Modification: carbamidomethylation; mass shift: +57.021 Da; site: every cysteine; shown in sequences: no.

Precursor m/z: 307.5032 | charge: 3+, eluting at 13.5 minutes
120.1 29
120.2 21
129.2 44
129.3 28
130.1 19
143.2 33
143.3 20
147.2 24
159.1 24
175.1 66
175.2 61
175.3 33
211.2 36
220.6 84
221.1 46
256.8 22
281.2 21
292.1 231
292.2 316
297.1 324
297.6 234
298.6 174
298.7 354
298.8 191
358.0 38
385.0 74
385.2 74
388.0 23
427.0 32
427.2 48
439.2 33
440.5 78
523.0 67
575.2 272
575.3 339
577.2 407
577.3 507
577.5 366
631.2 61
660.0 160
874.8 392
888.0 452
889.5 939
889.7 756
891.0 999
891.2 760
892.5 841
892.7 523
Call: none found
Neutral mass: 919.488 Da

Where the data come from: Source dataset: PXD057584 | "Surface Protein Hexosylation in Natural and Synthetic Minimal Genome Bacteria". Species in the dataset: Mycoplasmoides genitalium G37 and Mycoplasma mycoides subsp. capri str. GM12. The study tests whether the surface protein hexosylation system, which uses hexoses cleaved from exogenous oligosaccharides, is conserved in minimal-genome mycoplasmas, including the synthetic minimal bacterium JCVI-Syn3A. Membrane-enriched proteins were digested and analysed by LC-MS/MS to find hexosylated peptides and sites. The sample: strain: JCVI-Syn3A; material: membrane-enriched cell fraction; genotype: synthetic minimal genome; medium: SP4 medium with 3 mg/mL maltose; time: stationary phase; extract: trypsin/Lys-C digest, C18 cleanup. Peptides were generated by digestion with trypsin. The peptides were measured on LTQ Orbitrap Velos Pro. Fragment masses are of low resolution, good to about 0.5 m/z.